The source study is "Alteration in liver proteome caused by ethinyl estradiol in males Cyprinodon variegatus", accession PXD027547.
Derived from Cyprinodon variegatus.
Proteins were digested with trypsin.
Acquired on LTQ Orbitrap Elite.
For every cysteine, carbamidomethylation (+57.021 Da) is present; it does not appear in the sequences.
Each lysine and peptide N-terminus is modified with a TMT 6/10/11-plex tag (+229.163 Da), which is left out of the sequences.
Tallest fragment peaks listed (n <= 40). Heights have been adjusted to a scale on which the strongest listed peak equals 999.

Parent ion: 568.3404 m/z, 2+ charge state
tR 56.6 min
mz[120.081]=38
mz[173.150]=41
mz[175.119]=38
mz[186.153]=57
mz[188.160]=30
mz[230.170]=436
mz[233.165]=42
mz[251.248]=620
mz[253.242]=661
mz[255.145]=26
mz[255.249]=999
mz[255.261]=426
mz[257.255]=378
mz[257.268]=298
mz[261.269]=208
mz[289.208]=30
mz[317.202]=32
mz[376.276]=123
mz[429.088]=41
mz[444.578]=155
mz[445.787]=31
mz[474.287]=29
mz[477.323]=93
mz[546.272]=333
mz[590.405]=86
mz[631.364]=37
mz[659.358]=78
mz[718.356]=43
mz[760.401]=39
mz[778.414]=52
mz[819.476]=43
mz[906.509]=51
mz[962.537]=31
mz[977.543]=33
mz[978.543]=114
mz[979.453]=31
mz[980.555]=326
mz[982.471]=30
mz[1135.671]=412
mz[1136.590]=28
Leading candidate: SGGDITK - fairly confident, 90%
Precursor mass error: +1.1 ppm; Explained intensity: 26%; Bond coverage: 4 of 6; Protein: thioredoxin-disulfide reductase (NADPH) (A0A3Q2C8C1); Location: 591-597; Protein's organism: Cyprinodon variegatus; Stretches of unproven order: G2-D4
Peak labels: 376.276: y(1), 477.323: y(2), 590.405: y(3), 819.476: y(6), 317.202: b(1), 546.272: b(4), 659.358: b(5), 760.401: b(6), 289.208: a(1), 631.364: a(5), 1135.671: p, 230.170: cleaved tag